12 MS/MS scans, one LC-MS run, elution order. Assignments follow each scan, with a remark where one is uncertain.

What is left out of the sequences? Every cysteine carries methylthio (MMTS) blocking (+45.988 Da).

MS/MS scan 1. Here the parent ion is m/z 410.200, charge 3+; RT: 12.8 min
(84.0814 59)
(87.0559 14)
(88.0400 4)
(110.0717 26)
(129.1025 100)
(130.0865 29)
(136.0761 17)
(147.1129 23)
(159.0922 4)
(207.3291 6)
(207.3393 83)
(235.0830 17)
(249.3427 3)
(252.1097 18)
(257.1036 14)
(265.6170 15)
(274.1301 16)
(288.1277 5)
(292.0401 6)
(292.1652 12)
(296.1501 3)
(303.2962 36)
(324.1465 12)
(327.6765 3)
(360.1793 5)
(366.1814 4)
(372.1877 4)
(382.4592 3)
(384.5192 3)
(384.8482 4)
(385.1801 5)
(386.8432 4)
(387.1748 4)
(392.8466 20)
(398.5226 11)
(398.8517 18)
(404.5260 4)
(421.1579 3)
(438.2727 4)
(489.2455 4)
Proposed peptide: NHWHSEYKK (strong)
Mods: none
Observed mass: 1227.578 Da
Order taken from the database: W3-H4, S5-E6, Y7-K8
Peak identities:
(84.0814 59) = Imm-K-NH3
(87.0559 14) = a(1)
(88.0400 4) = ?
(110.0717 26) = Imm-H
(129.1025 100) = y(1)-H2O
(130.0865 29) = y(1)-NH3
(136.0761 17) = Imm-Y
(147.1129 23) = y(1)
(159.0922 4) = Imm-W
(207.3291 6) = ?
(207.3393 83) = ?
(235.0830 17) = b(2)-NH3
(249.3427 3) = ?
(252.1097 18) = b(2)
(257.1036 14) = ?
(265.6170 15) = ?
(274.1301 16) = ?
(288.1277 5) = b(4)++
(292.0401 6) = ?
(292.1652 12) = ?
(296.1501 3) = ?
(303.2962 36) = ?
(324.1465 12) = ?
(327.6765 3) = y(5)++
(360.1793 5) = ?
(366.1814 4) = ?
(372.1877 4) = y(8)+++
(382.4592 3) = ?
(384.5192 3) = ?
(384.8482 4) = ?
(385.1801 5) = ?
(386.8432 4) = ?
(387.1748 4) = ?
(392.8466 20) = ?
(398.5226 11) = ?
(398.8517 18) = ?
(404.5260 4) = precursor-NH3+++
(421.1579 3) = b(3)-NH3
(438.2727 4) = y(3)
(489.2455 4) = y(7)++

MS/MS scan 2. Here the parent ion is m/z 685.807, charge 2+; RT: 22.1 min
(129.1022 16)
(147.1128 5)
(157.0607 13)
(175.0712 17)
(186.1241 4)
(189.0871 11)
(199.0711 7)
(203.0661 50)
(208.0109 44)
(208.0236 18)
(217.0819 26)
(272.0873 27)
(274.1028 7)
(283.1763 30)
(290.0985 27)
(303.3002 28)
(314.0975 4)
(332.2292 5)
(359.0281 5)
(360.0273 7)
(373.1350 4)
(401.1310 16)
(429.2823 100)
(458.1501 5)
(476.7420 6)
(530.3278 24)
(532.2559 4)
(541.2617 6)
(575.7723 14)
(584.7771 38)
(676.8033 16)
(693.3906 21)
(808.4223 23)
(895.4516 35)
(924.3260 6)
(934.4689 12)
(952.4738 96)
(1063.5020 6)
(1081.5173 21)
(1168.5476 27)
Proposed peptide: SDSEGSDYTPGKK (very strong)
Mods: none
Observed mass: 1369.599 Da
Order taken from the database: S1-D2, G11-K12
Peak identities:
(129.1022 16) = y(1)-H2O
(147.1128 5) = y(1)
(157.0607 13) = ?
(175.0712 17) = a(2)
(186.1241 4) = int. GK
(189.0871 11) = int. SE-CO
(199.0711 7) = int. SE-H2O
(203.0661 50) = b(2)
(208.0109 44) = ?
(208.0236 18) = ?
(217.0819 26) = int. SE
(272.0873 27) = b(3)-H2O
(274.1028 7) = int. SEG
(283.1763 30) = int. PGK
(290.0985 27) = b(3)
(303.3002 28) = ?
(314.0975 4) = ?
(332.2292 5) = y(3)
(359.0281 5) = ?
(360.0273 7) = ?
(373.1350 4) = ?
(401.1310 16) = b(4)-H2O
(429.2823 100) = y(4)
(458.1501 5) = b(5)-H2O
(476.7420 6) = y(9)++
(530.3278 24) = y(5)
(532.2559 4) = y(10)-H2O++
(541.2617 6) = y(10)++
(575.7723 14) = y(11)-H2O++
(584.7771 38) = y(11)++
(676.8033 16) = precursor-H2O++
(693.3906 21) = y(6)
(808.4223 23) = y(7)
(895.4516 35) = y(8)
(924.3260 6) = b(9)-H2O
(934.4689 12) = y(9)-H2O
(952.4738 96) = y(9)
(1063.5020 6) = y(10)-H2O
(1081.5173 21) = y(10)
(1168.5476 27) = y(11)

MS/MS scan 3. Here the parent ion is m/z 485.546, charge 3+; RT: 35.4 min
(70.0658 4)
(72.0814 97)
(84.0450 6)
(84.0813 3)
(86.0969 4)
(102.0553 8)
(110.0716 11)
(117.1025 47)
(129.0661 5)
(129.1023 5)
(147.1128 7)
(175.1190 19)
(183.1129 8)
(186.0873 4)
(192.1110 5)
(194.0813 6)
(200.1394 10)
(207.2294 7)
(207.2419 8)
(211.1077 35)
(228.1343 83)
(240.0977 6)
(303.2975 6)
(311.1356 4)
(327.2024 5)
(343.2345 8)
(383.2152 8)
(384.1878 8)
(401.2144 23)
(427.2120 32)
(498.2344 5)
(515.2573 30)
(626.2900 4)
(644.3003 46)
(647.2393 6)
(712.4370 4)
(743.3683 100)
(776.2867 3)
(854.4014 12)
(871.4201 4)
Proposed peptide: ANAHSVVECDHAR (very strong)
Mods: only the fixed ones
Observed mass: 1453.616 Da
Order taken from the database: A1-N2, A3-V7, C9-D10, H11-A12
Peak identities:
(70.0658 4) = ?
(72.0814 97) = Imm-V
(84.0450 6) = Imm-E-H2O
(84.0813 3) = ?
(86.0969 4) = ?
(102.0553 8) = Imm-E
(110.0716 11) = Imm-H
(117.1025 47) = ?
(129.0661 5) = ?
(129.1023 5) = ?
(147.1128 7) = ?
(175.1190 19) = y(1)
(183.1129 8) = ?
(186.0873 4) = b(2)
(192.1110 5) = y(3)++
(194.0813 6) = ?
(200.1394 10) = ?
(207.2294 7) = ?
(207.2419 8) = ?
(211.1077 35) = ?
(228.1343 83) = ?
(240.0977 6) = b(3)-NH3
(303.2975 6) = ?
(311.1356 4) = ?
(327.2024 5) = ?
(343.2345 8) = ?
(383.2152 8) = y(3)
(384.1878 8) = ?
(401.2144 23) = ?
(427.2120 32) = ?
(498.2344 5) = ?
(515.2573 30) = ?
(626.2900 4) = ?
(644.3003 46) = ?
(647.2393 6) = y(5)
(712.4370 4) = ?
(743.3683 100) = ?
(776.2867 3) = y(6)
(854.4014 12) = ?
(871.4201 4) = ?
Further peaks fit a co-eluting peptide: VQVENPER, charge 2, m/z 485.75; its peaks: b(2) 228.13, b(3) 327.20, y(3) 401.21, y(4) 515.26, y(5) 644.30, y(6) 743.37

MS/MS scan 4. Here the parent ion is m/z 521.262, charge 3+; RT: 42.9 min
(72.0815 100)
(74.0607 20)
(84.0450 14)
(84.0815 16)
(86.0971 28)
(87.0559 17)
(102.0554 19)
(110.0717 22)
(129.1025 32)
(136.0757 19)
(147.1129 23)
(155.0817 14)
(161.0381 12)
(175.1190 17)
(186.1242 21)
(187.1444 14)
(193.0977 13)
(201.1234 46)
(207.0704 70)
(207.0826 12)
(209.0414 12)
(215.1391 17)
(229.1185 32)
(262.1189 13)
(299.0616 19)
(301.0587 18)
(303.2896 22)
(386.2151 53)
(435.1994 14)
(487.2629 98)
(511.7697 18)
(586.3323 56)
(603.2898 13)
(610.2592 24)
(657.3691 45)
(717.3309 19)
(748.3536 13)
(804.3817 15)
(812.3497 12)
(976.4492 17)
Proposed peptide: GYRPENSTAVTGGPR (very strong)
Mods: none
Observed mass: 1560.764 Da
Order taken from the database: G1-E5, S7-T8, G12-P14
Peak identities:
(72.0815 100) = Imm-V
(74.0607 20) = Imm-T
(84.0450 14) = Imm-E-H2O
(84.0815 16) = ?
(86.0971 28) = ?
(87.0559 17) = Imm-N
(102.0554 19) = Imm-E
(110.0717 22) = ?
(129.1025 32) = ?
(136.0757 19) = Imm-Y
(147.1129 23) = ?
(155.0817 14) = int. GP
(161.0381 12) = ?
(175.1190 17) = y(1)
(186.1242 21) = ?
(187.1444 14) = ?
(193.0977 13) = a(2)
(201.1234 46) = int. VT
(207.0704 70) = ?
(207.0826 12) = ?
(209.0414 12) = ?
(215.1391 17) = ?
(229.1185 32) = ?
(262.1189 13) = ?
(299.0616 19) = ?
(301.0587 18) = ?
(303.2896 22) = ?
(386.2151 53) = y(4)
(435.1994 14) = ?
(487.2629 98) = y(5)
(511.7697 18) = ?
(586.3323 56) = y(6)
(603.2898 13) = b(5)
(610.2592 24) = ?
(657.3691 45) = y(7)
(717.3309 19) = b(6)
(748.3536 13) = ?
(804.3817 15) = ?
(812.3497 12) = ?
(976.4492 17) = b(9)

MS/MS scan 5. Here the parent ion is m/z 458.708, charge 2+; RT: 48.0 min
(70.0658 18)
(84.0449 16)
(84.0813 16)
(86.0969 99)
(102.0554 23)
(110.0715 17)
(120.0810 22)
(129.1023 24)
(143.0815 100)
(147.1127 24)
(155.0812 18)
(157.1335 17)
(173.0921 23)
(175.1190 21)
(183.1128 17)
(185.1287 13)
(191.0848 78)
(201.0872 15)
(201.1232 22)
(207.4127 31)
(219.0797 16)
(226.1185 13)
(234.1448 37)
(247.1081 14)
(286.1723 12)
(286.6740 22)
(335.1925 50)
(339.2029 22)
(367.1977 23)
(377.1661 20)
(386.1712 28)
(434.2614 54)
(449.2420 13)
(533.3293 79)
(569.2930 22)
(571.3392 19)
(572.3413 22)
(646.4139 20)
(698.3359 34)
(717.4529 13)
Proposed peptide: SMESFTSK (very strong)
Mods: none
Observed mass: 915.401 Da
Order taken from the database: S1-M2, S4-F5
Peak identities:
(70.0658 18) = ?
(84.0449 16) = Imm-E-H2O
(84.0813 16) = Imm-K-NH3
(86.0969 99) = ?
(102.0554 23) = Imm-E
(110.0715 17) = ?
(120.0810 22) = Imm-F
(129.1023 24) = y(1)-H2O
(143.0815 100) = ?
(147.1127 24) = y(1)
(155.0812 18) = ?
(157.1335 17) = ?
(173.0921 23) = ?
(175.1190 21) = ?
(183.1128 17) = ?
(185.1287 13) = ?
(191.0848 78) = a(2)
(201.0872 15) = ?
(201.1232 22) = ?
(207.4127 31) = ?
(219.0797 16) = b(2)
(226.1185 13) = ?
(234.1448 37) = y(2)
(247.1081 14) = ?
(286.1723 12) = ?
(286.6740 22) = ?
(335.1925 50) = y(3)
(339.2029 22) = ?
(367.1977 23) = ?
(377.1661 20) = ?
(386.1712 28) = ?
(434.2614 54) = ?
(449.2420 13) = ?
(533.3293 79) = ?
(569.2930 22) = y(5)
(571.3392 19) = ?
(572.3413 22) = ?
(646.4139 20) = ?
(698.3359 34) = y(6)
(717.4529 13) = ?
Further peaks fit a co-eluting peptide: EAALVVTSK, charge 2, m/z 459.27; its peaks: b(2) 201.09, y(4) 434.26, y(5) 533.33, y(6) 646.41, y(7) 717.45

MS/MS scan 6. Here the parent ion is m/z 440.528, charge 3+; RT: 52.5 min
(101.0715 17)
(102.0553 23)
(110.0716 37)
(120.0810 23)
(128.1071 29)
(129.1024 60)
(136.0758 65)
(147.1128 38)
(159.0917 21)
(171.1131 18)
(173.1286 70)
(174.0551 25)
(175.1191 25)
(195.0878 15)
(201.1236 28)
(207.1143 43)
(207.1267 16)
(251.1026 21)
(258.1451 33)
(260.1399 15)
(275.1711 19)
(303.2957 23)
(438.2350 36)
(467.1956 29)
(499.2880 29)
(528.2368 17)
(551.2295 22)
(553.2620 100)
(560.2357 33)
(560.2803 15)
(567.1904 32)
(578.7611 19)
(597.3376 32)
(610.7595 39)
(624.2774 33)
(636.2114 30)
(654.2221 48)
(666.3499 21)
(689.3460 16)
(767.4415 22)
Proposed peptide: KSSCDSLDYQK (strong)
Mods: only the fixed ones
Observed mass: 1318.562 Da
Order taken from the database: K1-D5
Peak identities:
(101.0715 17) = Imm-Q
(102.0553 23) = ?
(110.0716 37) = ?
(120.0810 23) = ?
(128.1071 29) = ?
(129.1024 60) = y(1)-H2O
(136.0758 65) = Imm-Y
(147.1128 38) = y(1)
(159.0917 21) = ?
(171.1131 18) = ?
(173.1286 70) = ?
(174.0551 25) = ?
(175.1191 25) = ?
(195.0878 15) = ?
(201.1236 28) = ?
(207.1143 43) = ?
(207.1267 16) = ?
(251.1026 21) = ?
(258.1451 33) = y(2)-NH3
(260.1399 15) = ?
(275.1711 19) = y(2)
(303.2957 23) = ?
(438.2350 36) = y(3)
(467.1956 29) = ?
(499.2880 29) = ?
(528.2368 17) = ?
(551.2295 22) = ?
(553.2620 100) = y(4)
(560.2357 33) = ?
(560.2803 15) = ?
(567.1904 32) = b(5)
(578.7611 19) = ?
(597.3376 32) = ?
(610.7595 39) = ?
(624.2774 33) = ?
(636.2114 30) = b(6)-H2O
(654.2221 48) = b(6)
(666.3499 21) = y(5)
(689.3460 16) = ?
(767.4415 22) = ?

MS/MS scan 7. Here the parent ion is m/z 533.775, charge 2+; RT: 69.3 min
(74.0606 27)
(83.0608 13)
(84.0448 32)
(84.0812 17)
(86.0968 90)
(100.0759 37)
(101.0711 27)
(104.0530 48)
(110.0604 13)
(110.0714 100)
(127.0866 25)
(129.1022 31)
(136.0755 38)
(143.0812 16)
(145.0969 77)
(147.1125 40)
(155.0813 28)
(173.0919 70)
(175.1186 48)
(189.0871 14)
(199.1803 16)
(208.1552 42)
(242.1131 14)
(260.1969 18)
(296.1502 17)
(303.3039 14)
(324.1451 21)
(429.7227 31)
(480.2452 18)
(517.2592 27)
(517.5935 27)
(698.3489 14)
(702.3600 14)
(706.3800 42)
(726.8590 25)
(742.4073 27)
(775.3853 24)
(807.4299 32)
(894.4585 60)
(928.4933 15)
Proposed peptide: ATSTSDMLLK (very strong)
Mods: none
Observed mass: 1065.535 Da
Order taken from the database: A1-T2, S5-L8
Peak identities:
(74.0606 27) = Imm-T
(83.0608 13) = ?
(84.0448 32) = ?
(84.0812 17) = Imm-K-NH3
(86.0968 90) = Imm-L/I
(100.0759 37) = ?
(101.0711 27) = ?
(104.0530 48) = Imm-M
(110.0604 13) = ?
(110.0714 100) = ?
(127.0866 25) = ?
(129.1022 31) = y(1)-H2O
(136.0755 38) = ?
(143.0812 16) = ?
(145.0969 77) = a(2)
(147.1125 40) = y(1)
(155.0813 28) = b(2)-H2O
(173.0919 70) = b(2)
(175.1186 48) = ?
(189.0871 14) = int. TS
(199.1803 16) = ?
(208.1552 42) = ?
(242.1131 14) = b(3)-H2O
(260.1969 18) = y(2)
(296.1502 17) = ?
(303.3039 14) = ?
(324.1451 21) = ?
(429.7227 31) = ?
(480.2452 18) = ?
(517.2592 27) = ?
(517.5935 27) = ?
(698.3489 14) = ?
(702.3600 14) = ?
(706.3800 42) = y(6)
(726.8590 25) = ?
(742.4073 27) = ?
(775.3853 24) = ?
(807.4299 32) = y(7)
(894.4585 60) = y(8)
(928.4933 15) = ?

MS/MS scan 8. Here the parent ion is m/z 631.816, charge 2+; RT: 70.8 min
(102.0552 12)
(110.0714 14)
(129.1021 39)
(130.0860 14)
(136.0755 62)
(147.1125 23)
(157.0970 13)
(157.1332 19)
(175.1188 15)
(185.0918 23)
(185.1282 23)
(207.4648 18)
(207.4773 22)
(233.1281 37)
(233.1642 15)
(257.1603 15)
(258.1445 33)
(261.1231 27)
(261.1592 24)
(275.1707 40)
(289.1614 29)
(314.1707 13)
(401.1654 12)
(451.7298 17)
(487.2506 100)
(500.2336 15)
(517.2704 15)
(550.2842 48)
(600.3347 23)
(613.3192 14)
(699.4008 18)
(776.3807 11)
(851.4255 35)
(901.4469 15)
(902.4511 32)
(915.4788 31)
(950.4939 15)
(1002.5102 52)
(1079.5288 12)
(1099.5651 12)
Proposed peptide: YPSSEVLPDQK (very strong)
Mods: none
Observed mass: 1261.617 Da
Order taken from the database: S4-E5, P8-D9
Peak identities:
(102.0552 12) = Imm-E
(110.0714 14) = ?
(129.1021 39) = y(1)-H2O
(130.0860 14) = y(1)-NH3
(136.0755 62) = Imm-Y
(147.1125 23) = y(1)
(157.0970 13) = int. PS-CO
(157.1332 19) = ?
(175.1188 15) = ?
(185.0918 23) = int. PS
(185.1282 23) = ?
(207.4648 18) = ?
(207.4773 22) = ?
(233.1281 37) = a(2)
(233.1642 15) = ?
(257.1603 15) = y(2)-H2O
(258.1445 33) = y(2)-NH3
(261.1231 27) = b(2)
(261.1592 24) = ?
(275.1707 40) = y(2)
(289.1614 29) = ?
(314.1707 13) = ?
(401.1654 12) = int. PSSE
(451.7298 17) = ?
(487.2506 100) = y(4)
(500.2336 15) = int. PSSEV
(517.2704 15) = ?
(550.2842 48) = y(10)++
(600.3347 23) = y(5)
(613.3192 14) = int. PSSEVL
(699.4008 18) = y(6)
(776.3807 11) = b(7)
(851.4255 35) = ?
(901.4469 15) = ?
(902.4511 32) = ?
(915.4788 31) = y(8)
(950.4939 15) = ?
(1002.5102 52) = y(9)
(1079.5288 12) = ?
(1099.5651 12) = y(10)
Further peaks fit a co-eluting peptide: LAEVGQYEQVK, charge 2, m/z 632.33; its peaks: b(2) 185.13, b(3) 314.17, y(7) 851.43, y(8) 950.49, y(9) 1079.53

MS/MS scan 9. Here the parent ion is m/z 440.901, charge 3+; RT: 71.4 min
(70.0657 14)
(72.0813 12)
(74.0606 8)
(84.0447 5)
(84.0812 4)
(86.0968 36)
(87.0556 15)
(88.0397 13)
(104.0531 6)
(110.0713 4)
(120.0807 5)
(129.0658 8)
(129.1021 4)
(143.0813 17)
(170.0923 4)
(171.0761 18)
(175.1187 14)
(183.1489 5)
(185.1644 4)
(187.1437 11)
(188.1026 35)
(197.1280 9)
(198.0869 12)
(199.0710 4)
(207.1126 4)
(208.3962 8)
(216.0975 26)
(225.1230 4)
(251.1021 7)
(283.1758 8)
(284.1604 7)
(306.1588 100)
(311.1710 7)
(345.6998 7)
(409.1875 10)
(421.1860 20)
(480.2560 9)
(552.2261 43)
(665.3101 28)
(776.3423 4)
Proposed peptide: KGDGSSVPLSFAR (strong)
Mods: none
Observed mass: 1319.681 Da
Order taken from the database: K1-V7, P8-L9, S10-A12
Peak identities:
(70.0657 14) = Imm-P
(72.0813 12) = Imm-V
(74.0606 8) = ?
(84.0447 5) = ?
(84.0812 4) = Imm-K-NH3
(86.0968 36) = Imm-L/I
(87.0556 15) = ?
(88.0397 13) = Imm-D
(104.0531 6) = ?
(110.0713 4) = ?
(120.0807 5) = Imm-F
(129.0658 8) = ?
(129.1021 4) = ?
(143.0813 17) = ?
(170.0923 4) = ?
(171.0761 18) = b(4)-NH3++
(175.1187 14) = y(1)
(183.1489 5) = ?
(185.1644 4) = ?
(187.1437 11) = ?
(188.1026 35) = ?
(197.1280 9) = ?
(198.0869 12) = ?
(199.0710 4) = ?
(207.1126 4) = ?
(208.3962 8) = ?
(216.0975 26) = ?
(225.1230 4) = ?
(251.1021 7) = ?
(283.1758 8) = ?
(284.1604 7) = int. SVP
(306.1588 100) = ?
(311.1710 7) = ?
(345.6998 7) = y(6)++
(409.1875 10) = ?
(421.1860 20) = ?
(480.2560 9) = y(4)
(552.2261 43) = ?
(665.3101 28) = ?
(776.3423 4) = ?

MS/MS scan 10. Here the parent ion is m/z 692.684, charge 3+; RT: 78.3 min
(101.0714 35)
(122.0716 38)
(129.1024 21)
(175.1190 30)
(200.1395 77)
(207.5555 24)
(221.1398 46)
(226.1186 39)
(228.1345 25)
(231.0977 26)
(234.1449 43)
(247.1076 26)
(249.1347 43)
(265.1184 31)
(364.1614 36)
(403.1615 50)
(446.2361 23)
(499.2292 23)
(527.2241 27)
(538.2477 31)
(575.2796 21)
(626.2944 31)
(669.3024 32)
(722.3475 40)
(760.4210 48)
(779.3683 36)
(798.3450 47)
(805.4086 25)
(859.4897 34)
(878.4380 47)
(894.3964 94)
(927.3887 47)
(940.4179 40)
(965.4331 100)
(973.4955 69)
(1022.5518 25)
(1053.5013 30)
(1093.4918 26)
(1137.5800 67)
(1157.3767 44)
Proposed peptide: GEVHLNEVPQPASGEGTNIK (weak)
Observed mass: 2075.030 Da
Peak identities:
(101.0714 35) = Imm-Q
(122.0716 38) = ?
(129.1024 21) = y(1)-H2O
(175.1190 30) = ?
(200.1395 77) = ?
(207.5555 24) = ?
(221.1398 46) = ?
(226.1186 39) = ?
(228.1345 25) = ?
(231.0977 26) = ?
(234.1449 43) = ?
(247.1076 26) = ?
(249.1347 43) = ?
(265.1184 31) = ?
(364.1614 36) = ?
(403.1615 50) = ?
(446.2361 23) = ?
(499.2292 23) = ?
(527.2241 27) = ?
(538.2477 31) = ?
(575.2796 21) = ?
(626.2944 31) = ?
(669.3024 32) = ?
(722.3475 40) = ?
(760.4210 48) = ?
(779.3683 36) = b(7)
(798.3450 47) = ?
(805.4086 25) = y(8)
(859.4897 34) = ?
(878.4380 47) = b(8)
(894.3964 94) = ?
(927.3887 47) = ?
(940.4179 40) = ?
(965.4331 100) = ?
(973.4955 69) = y(10)
(1022.5518 25) = ?
(1053.5013 30) = ?
(1093.4918 26) = ?
(1137.5800 67) = ?
(1157.3767 44) = ?
Further peaks fit a co-eluting peptide: EYQAGDFEAAER, charge 2, m/z 693.30; its peaks: y(1) 175.12, y(4) 446.24, y(5) 575.28, y(6) 722.35, y(8) 894.40, y(9) 965.43, y(10) 1093.49

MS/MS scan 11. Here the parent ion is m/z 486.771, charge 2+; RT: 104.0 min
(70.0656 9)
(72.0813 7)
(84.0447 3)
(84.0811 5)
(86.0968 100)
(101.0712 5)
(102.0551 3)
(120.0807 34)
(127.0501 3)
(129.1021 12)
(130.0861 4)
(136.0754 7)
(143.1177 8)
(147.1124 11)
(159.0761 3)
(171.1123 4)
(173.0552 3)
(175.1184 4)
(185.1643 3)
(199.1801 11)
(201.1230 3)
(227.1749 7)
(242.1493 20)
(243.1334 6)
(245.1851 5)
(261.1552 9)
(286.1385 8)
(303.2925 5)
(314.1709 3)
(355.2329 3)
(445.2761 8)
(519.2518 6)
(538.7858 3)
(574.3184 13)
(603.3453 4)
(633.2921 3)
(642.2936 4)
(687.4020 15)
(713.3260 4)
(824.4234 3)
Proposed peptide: GDILEALNK (very strong)
Mods: none
Observed mass: 971.527 Da
Order taken from the database: G1-D2, A6-L7
Peak identities:
(70.0656 9) = ?
(72.0813 7) = ?
(84.0447 3) = Imm-E-H2O
(84.0811 5) = Imm-K-NH3
(86.0968 100) = Imm-L/I
(101.0712 5) = ?
(102.0551 3) = Imm-E
(120.0807 34) = ?
(127.0501 3) = ?
(129.1021 12) = y(1)-H2O
(130.0861 4) = y(1)-NH3
(136.0754 7) = ?
(143.1177 8) = ?
(147.1124 11) = y(1)
(159.0761 3) = ?
(171.1123 4) = ?
(173.0552 3) = b(2)
(175.1184 4) = ?
(185.1643 3) = ?
(199.1801 11) = int. IL-CO
(201.1230 3) = ?
(227.1749 7) = int. IL
(242.1493 20) = ?
(243.1334 6) = int. LE
(245.1851 5) = ?
(261.1552 9) = y(2)
(286.1385 8) = b(3)
(303.2925 5) = ?
(314.1709 3) = int. LEA
(355.2329 3) = ?
(445.2761 8) = y(4)
(519.2518 6) = ?
(538.7858 3) = ?
(574.3184 13) = y(5)
(603.3453 4) = ?
(633.2921 3) = ?
(642.2936 4) = ?
(687.4020 15) = y(6)
(713.3260 4) = ?
(824.4234 3) = ?

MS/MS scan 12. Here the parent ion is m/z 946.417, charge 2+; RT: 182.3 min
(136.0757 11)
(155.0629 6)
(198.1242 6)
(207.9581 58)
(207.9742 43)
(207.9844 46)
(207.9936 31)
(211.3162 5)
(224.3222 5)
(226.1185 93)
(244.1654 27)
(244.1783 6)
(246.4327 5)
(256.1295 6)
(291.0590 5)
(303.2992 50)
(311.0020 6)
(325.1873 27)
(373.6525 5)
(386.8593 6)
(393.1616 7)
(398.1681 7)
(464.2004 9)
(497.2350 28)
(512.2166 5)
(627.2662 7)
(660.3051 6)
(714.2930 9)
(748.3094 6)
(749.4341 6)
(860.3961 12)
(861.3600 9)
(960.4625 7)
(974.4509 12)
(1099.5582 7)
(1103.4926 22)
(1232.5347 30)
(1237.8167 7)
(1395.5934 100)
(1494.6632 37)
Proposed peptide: GDPQVYEELFSYACPK (very strong)
Mods: only the fixed ones
Observed mass: 1890.819 Da
Order taken from the database: G1-D2, P3-Q4, P15-K16
Peak identities:
(136.0757 11) = Imm-Y
(155.0629 6) = ?
(198.1242 6) = int. PQ-CO
(207.9581 58) = ?
(207.9742 43) = ?
(207.9844 46) = ?
(207.9936 31) = ?
(211.3162 5) = ?
(224.3222 5) = ?
(226.1185 93) = int. PQ
(244.1654 27) = y(2)
(244.1783 6) = ?
(246.4327 5) = ?
(256.1295 6) = ?
(291.0590 5) = ?
(303.2992 50) = ?
(311.0020 6) = ?
(325.1873 27) = int. PQV
(373.6525 5) = ?
(386.8593 6) = ?
(393.1616 7) = y(3)
(398.1681 7) = b(4)
(464.2004 9) = y(4)
(497.2350 28) = b(5)
(512.2166 5) = ?
(627.2662 7) = y(5)
(660.3051 6) = b(6)
(714.2930 9) = y(6)
(748.3094 6) = ?
(749.4341 6) = ?
(860.3961 12) = y(14)++
(861.3600 9) = y(7)
(960.4625 7) = ?
(974.4509 12) = y(8)
(1099.5582 7) = ?
(1103.4926 22) = y(9)
(1232.5347 30) = y(10)
(1237.8167 7) = ?
(1395.5934 100) = y(11)
(1494.6632 37) = y(12)

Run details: Sampled organism(s): Mus musculus. Recorded for this sample: strain: TSGFP trophoblast stem cell line; material: trophoblast stem cells; genotype: Tbl1x-3xFlag overexpression; treatment: PD0325901; dose: 3 µM; extract: anti-FLAG co-immunoprecipitation of nuclear extract, on-bead digest; method: Q Exactive HF. The protease here was trypsin. Fragmentation by HCD.